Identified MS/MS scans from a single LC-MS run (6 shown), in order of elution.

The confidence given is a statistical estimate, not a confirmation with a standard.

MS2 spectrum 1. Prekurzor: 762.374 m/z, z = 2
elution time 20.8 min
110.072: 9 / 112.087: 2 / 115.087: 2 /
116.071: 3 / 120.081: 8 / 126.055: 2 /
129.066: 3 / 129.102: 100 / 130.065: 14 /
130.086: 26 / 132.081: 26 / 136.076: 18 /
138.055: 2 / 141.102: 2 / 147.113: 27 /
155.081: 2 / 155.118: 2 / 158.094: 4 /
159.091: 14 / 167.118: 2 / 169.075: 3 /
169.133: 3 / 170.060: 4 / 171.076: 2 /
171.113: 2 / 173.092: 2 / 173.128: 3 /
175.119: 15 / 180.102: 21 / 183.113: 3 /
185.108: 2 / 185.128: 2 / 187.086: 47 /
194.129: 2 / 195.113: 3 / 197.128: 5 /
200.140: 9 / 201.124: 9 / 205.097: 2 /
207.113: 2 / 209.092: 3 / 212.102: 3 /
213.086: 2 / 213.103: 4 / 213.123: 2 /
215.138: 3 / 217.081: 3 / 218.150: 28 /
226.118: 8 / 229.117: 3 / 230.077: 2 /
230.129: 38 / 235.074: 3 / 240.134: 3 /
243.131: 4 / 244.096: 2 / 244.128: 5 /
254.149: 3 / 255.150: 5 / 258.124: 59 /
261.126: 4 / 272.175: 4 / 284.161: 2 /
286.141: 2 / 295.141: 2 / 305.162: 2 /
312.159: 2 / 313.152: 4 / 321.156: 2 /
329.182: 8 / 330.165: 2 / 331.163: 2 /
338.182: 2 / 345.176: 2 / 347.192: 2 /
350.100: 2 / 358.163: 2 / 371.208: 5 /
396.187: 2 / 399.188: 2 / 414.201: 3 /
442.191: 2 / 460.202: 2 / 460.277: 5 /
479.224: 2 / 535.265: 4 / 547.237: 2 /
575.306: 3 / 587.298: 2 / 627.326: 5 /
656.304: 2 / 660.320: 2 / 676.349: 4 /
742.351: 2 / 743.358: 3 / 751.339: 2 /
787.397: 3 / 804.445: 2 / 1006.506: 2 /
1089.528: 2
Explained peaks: 147.113 y1 +K, 218.150 y2 +A, 347.192 y3 +E, 460.277 y4 +L, 575.306 y5 +D, 676.349 y6 +T, 804.445 y7 +K, 1006.506 y9 +SD, 258.124 b2 +AW, 371.208 b3 +L, 129.102 y1-H2O, 130.086 y1-NH3, 200.140 y2-H2O, 201.124 y2-NH3, 329.182 y3-H2O, 330.165 y3-NH3, 656.304 b6-CH4SO, 230.129 a2, 313.152 SDK-H2O internal, 331.163 SDK internal, 345.176 DKT internal, 350.100 M[+15.9949]SD internal, 358.163 DLE internal, 460.202 DKTD internal, 159.091 W immonium
Ranked matches: {"AWLM[+15.9949]SDKTDLEAK": 0.98}
Measured neutral mass: 1522.733 Da

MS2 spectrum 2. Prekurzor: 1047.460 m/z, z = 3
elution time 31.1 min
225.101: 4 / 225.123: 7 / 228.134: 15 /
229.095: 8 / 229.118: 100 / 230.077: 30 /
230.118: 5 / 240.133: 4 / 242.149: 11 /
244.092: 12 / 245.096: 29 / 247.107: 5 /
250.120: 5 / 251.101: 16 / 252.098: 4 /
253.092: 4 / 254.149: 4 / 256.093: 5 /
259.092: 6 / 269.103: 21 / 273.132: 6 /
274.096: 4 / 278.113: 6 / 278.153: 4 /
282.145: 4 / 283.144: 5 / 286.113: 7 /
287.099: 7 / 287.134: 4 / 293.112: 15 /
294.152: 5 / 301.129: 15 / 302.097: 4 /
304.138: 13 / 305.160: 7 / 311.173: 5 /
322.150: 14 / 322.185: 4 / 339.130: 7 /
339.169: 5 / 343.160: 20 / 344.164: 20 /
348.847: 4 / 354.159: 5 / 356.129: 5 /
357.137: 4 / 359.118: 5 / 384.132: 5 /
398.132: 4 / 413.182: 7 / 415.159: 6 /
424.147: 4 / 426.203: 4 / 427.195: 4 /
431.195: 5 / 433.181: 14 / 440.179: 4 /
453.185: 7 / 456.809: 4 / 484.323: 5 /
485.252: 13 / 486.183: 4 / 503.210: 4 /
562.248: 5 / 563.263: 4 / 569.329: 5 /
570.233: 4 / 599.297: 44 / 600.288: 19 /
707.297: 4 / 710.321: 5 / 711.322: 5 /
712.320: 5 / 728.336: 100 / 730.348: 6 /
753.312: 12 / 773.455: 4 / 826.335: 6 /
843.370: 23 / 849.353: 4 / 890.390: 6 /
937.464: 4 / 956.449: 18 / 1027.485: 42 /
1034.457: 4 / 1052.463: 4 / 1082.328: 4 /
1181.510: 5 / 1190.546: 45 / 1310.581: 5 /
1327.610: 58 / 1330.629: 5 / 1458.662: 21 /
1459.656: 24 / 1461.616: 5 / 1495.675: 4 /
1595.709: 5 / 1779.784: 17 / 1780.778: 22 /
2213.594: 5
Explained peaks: 322.185 y2 +FR, 485.252 y3 +Y, 599.297 y4 +N, 728.336 y5 +E, 843.370 y6 +D, 956.449 y7 +L, 1027.485 y8 +A, 1190.546 y9 +Y, 1327.610 y10 +H, 1458.662 y11 +M, 1595.709 y12 +H, 1779.784 y14 +PS, 890.390 y14++, 229.118 b2 +VE, 305.160 y2-NH3, 710.321 y5-H2O, 711.322 y5-NH3, 826.335 y6-NH3, 413.182 y6-H2O++, 1310.581 y10-NH3, 225.101 SH internal, 228.134 IGG internal, 230.077 GGD internal, 244.092 EN internal, 250.120 NY-CO internal, 273.132 HY-CO internal, 278.113 NY internal, 287.099 GGDG internal, 287.134 GQT internal, 301.129 HY internal, 304.138 PSH-H2O internal, 322.150 PSH internal, 343.160 IGGD internal, 359.118 DEN internal, 503.210 MHYA internal, 753.312 PSHMHY internal, 712.320 y5-NH3 isotope, 1459.656 y11 isotope, 1780.778 y14 isotope
Ranked matches: {"VEIGGDGQTTDGTEPSHMHYALDENYFR as its M+1 isotope": 0.85}
Measured neutral mass: 3139.358 Da (M+1 peak)

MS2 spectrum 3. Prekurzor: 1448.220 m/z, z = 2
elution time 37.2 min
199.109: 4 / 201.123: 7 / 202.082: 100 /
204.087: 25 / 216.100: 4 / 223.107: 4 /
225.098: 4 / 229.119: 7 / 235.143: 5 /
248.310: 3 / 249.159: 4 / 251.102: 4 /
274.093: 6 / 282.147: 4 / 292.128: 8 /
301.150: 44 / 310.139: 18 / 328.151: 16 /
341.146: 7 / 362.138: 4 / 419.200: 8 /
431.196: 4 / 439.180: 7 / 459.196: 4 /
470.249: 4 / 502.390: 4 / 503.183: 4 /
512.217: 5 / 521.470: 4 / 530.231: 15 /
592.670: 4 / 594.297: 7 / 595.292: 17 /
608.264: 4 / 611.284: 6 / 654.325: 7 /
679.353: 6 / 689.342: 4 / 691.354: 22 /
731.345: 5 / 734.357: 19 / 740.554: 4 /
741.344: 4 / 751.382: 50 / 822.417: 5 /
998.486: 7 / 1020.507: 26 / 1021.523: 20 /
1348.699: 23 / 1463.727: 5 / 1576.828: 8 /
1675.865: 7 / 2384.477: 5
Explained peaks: 470.249 y4, 654.325 y6 +PS, 751.382 y7 +P, 822.417 y8 +A, 1020.507 y10 +PT, 1348.699 y14, 1463.727 y15 +N[+0.9840], 1576.828 y16 +L, 1675.865 y17 +V, 202.082 b2 +SN, 301.150 b3 +V, 734.357 y7-NH3, 199.109 PT internal, 201.123 LN[+0.9840]-CO internal, 216.100 GGT internal, 225.098 SH internal, 229.119 LN[+0.9840] internal, 282.147 PPS internal, 292.128 YQ internal, 310.139 PTE-H2O internal, 328.151 PTE internal, 362.138 TEM internal, 419.200 PPSH internal, 431.196 EMAV internal, 530.231 PTEMA internal
Ranked matches: {"SNVYQPTEMAVVLN[+0.9840]GGTIPTAPPSHTGR": 0.90}
Measured neutral mass: 2894.425 Da

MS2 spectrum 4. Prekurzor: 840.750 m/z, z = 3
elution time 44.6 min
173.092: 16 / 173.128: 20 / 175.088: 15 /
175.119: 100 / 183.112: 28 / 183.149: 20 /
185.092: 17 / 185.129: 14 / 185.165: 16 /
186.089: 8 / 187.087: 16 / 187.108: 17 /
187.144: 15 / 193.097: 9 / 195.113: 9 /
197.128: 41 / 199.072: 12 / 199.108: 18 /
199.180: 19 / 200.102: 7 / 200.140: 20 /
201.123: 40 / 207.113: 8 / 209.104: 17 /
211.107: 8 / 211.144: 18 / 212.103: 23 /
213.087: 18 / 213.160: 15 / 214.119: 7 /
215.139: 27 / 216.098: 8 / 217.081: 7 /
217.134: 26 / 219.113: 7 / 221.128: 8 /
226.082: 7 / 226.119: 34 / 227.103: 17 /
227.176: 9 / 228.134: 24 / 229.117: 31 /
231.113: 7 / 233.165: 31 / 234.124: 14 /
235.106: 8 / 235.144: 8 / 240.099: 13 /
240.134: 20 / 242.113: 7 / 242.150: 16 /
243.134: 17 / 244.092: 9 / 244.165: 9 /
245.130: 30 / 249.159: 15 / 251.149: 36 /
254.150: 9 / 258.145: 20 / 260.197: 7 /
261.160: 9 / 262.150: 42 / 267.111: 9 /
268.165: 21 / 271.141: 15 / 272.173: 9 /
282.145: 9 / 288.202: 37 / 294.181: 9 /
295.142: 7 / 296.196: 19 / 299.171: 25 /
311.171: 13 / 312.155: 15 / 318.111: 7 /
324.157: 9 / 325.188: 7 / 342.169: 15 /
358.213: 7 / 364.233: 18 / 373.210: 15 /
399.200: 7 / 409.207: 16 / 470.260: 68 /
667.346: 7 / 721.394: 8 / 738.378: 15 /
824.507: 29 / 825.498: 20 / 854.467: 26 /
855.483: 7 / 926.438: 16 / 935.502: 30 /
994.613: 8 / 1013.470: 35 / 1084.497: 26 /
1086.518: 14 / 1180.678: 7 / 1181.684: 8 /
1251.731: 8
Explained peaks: 175.119 y1 +R, 262.150 y2 +S, 667.346 y5 +YLE, 738.378 y6 +A, 926.438 y8 +GM, 1013.470 y9 +S, 1084.497 y10 +A, 251.149 b2 +IH, 364.233 b3 +L, 721.394 b6 +TQQ, 935.502 b8 +VD
Ranked matches: {"IHLTQQVDMAAQVASGMAYLESR as its M+1 isotope": 0.85}
Measured neutral mass: 2519.228 Da (M+1 peak)

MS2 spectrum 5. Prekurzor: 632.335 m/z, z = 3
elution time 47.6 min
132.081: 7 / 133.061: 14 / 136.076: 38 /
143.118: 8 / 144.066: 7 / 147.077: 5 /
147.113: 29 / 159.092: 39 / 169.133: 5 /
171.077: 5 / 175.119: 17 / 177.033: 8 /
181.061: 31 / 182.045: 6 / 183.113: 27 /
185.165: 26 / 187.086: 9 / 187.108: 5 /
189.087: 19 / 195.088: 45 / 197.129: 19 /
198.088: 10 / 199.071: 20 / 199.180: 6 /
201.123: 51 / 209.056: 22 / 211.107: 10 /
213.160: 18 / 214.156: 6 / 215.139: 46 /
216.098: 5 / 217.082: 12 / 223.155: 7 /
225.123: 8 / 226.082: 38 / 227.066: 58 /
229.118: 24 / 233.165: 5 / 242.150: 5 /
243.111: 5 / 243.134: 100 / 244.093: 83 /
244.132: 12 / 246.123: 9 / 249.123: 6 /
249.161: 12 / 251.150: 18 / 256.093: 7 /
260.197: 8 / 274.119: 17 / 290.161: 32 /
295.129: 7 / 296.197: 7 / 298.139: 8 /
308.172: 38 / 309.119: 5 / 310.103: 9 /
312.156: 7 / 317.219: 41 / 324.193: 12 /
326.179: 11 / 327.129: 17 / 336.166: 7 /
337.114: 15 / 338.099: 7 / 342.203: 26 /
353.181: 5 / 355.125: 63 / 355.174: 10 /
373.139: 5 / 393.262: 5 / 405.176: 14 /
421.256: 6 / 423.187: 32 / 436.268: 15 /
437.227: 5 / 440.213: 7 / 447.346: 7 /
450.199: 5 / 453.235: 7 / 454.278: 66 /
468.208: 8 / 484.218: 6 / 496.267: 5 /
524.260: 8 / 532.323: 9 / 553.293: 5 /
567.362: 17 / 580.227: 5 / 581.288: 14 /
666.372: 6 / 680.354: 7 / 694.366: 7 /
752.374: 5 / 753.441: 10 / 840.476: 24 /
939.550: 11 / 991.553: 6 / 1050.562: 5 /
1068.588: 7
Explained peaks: 147.113 y1 +K, 260.197 y2 +L, 317.219 y3 +G, 454.278 y4 +H, 567.362 y5 +L, 753.441 y6 +W, 840.476 y7 +S, 939.550 y8 +V, 1068.588 y9 +E, 244.093 b2 +EN, 373.139 b3 +Q[+0.9840], 436.268 y4-H2O, 226.082 b2-H2O, 227.066 b2-NH3, 355.125 b3-H2O, 468.208 b4-H2O, 216.098 a2, 308.172 LHG internal, 324.193 LEV-H2O internal, 342.203 LEV internal, 421.256 LHGL internal, 437.227 WLH internal, 524.260 SWLH internal, 159.092 W immonium
Ranked matches: {"ENQ[+0.9840]LEVLEVSWLHGLK": 0.98}
Measured neutral mass: 1893.983 Da

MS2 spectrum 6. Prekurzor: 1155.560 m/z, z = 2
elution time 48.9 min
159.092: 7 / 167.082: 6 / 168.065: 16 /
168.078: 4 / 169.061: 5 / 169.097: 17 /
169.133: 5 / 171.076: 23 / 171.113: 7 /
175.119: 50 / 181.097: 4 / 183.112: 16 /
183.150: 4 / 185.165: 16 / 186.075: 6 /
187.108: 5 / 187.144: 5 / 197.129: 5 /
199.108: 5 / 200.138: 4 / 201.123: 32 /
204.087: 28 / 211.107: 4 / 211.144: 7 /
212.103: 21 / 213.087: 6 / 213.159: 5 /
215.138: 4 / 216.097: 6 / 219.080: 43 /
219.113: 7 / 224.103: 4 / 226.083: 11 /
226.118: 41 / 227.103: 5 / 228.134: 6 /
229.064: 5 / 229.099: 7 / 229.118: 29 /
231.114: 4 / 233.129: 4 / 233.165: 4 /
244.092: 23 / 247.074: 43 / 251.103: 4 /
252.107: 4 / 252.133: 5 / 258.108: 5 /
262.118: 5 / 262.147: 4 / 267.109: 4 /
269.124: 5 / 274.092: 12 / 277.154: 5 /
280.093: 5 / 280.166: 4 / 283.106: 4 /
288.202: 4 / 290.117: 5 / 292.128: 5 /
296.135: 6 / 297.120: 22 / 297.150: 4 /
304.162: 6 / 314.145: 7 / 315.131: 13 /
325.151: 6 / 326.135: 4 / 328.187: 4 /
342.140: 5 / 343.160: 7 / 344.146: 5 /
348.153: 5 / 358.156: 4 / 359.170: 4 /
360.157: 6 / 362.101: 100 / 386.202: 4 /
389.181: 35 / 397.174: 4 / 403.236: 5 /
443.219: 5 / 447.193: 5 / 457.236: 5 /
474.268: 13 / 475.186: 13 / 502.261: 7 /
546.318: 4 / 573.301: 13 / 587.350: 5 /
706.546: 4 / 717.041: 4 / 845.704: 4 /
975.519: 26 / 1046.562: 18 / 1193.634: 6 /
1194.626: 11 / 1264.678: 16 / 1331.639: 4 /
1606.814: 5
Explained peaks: 175.119 y1 +R, 304.162 y2 +E, 403.236 y3 +V, 474.268 y4 +A, 587.350 y5 +L, 975.519 y8 +PQY, 1046.562 y9 +A, 1193.634 y10 +F, 1264.678 y11 +A, 1606.814 y14 +VNE, 247.074 b2 +DM, 362.101 b3 +D, 475.186 b4 +L, 386.202 y3-NH3, 457.236 y4-NH3, 229.064 b2-H2O, 219.080 a2, 447.193 a4, 297.120 NEA-H2O internal, 315.131 NEA internal, 325.151 EVN-H2O internal, 328.187 DLV internal, 343.160 EVN internal, 348.153 EAF internal, 360.157 MDL internal, 389.181 PQY internal, 573.301 PQYLA internal
Ranked matches: {"DMDLVEVNEAFAPQYLAVER as its M+1 isotope": 0.90}
Measured neutral mass: 2309.105 Da (M+1 peak)

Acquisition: Origin (species): Homo sapiens. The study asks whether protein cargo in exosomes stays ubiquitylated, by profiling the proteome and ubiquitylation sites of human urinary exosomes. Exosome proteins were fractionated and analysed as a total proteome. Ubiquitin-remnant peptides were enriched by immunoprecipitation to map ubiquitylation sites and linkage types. Urinary exosomes isolated from human urine; proteins digested, peptides fractionated for deep proteome analysis; ubiquitin-remnant (K-GG) peptides enriched by immunoprecipitation; LC-MS/MS on Q Exactive. Sample details: material: urinary exosomes. Digestion was done with trypsin. The spectra were recorded with HCD fragmentation.